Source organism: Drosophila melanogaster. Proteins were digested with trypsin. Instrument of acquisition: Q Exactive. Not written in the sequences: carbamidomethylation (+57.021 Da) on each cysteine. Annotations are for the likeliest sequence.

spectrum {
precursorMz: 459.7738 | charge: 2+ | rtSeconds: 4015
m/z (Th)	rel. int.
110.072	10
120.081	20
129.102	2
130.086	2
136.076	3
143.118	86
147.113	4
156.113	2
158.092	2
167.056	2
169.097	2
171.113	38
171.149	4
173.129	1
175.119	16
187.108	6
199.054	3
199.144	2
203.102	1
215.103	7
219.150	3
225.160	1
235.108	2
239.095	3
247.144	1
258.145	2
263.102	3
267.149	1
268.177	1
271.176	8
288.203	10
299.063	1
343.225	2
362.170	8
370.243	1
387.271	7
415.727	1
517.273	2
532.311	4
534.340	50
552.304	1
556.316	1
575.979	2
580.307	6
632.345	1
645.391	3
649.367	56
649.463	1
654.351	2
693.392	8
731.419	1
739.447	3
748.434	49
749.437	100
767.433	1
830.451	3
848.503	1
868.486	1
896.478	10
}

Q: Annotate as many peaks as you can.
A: y1 +R = 175.119; y2 +L = 288.203; y3 +V = 387.271; y4 +F = 534.340; y5 +D = 649.367; y6 +V = 748.434; b2 +AV = 171.113; y1-17 = 158.092; y2-17 = 271.176; y3-17 = 370.243; y5-17 = 632.345; a2 = 143.118; VV-28 internal = 171.149; VD-28 internal = 187.108; VV internal = 199.144; VD internal = 215.103; FV-28 internal = 219.150; DF-28 internal = 235.108; FV internal = 247.144; DF internal = 263.102; VDF internal = 362.170; imm(F) = 120.081

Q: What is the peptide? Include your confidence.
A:
1. AVVDFVLR, confident